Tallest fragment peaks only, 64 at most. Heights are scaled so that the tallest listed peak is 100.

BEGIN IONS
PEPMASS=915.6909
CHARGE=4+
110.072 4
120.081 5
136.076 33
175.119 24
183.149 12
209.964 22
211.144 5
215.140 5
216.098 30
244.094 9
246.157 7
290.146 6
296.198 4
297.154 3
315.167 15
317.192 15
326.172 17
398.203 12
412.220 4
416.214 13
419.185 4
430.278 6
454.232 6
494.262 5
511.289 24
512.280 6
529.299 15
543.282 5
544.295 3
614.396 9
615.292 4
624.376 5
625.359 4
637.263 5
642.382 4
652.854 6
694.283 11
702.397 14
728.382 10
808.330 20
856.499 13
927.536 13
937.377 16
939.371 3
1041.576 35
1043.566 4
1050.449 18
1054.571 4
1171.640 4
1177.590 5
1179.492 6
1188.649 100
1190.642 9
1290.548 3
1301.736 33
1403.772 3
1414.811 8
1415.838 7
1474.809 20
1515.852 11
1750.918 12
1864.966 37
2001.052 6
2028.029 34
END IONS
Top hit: RSALDGNLLNHLVAFENYPLDQELENGSMEDR [confident]
PTMs: none; Chemical formula: C156H243N45O55S; Theoretical neutral mass: 3658.7322 Da; Precursor error: +0.6 ppm; Explained intensity: 38%; Species: Bacillus subtilis
Annotated peaks: 110.07 [imm. H], 120.08 [imm. F], 136.08 [imm. Y], 175.12 [y1], 290.15 [y2], 326.17 [internal-PLD], 419.19 [y3], 454.23 [internal-PLDQ], 543.28 [b5], 637.26 [y5], 652.85 [b12++], 694.28 [y6], 702.40 [b13++], 808.33 [y7], 937.38 [y8], 1050.45 [y9], 1054.57 [b10], 1179.49 [y10], 1290.55 [y11-NH3], 1403.77 [b13], 1474.81 [b14], 1750.92 [b16], 1864.97 [b17], 2028.03 [b18]

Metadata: Taxonomy: Bacillus subtilis subsp. subtilis str. 168. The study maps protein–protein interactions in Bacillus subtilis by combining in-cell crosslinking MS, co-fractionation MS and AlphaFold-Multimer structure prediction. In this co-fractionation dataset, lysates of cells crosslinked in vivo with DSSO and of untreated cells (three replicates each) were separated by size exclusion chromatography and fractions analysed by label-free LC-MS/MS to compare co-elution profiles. Sample details: strain: 168. Proteolysis: trypsin. MS used: Q Exactive.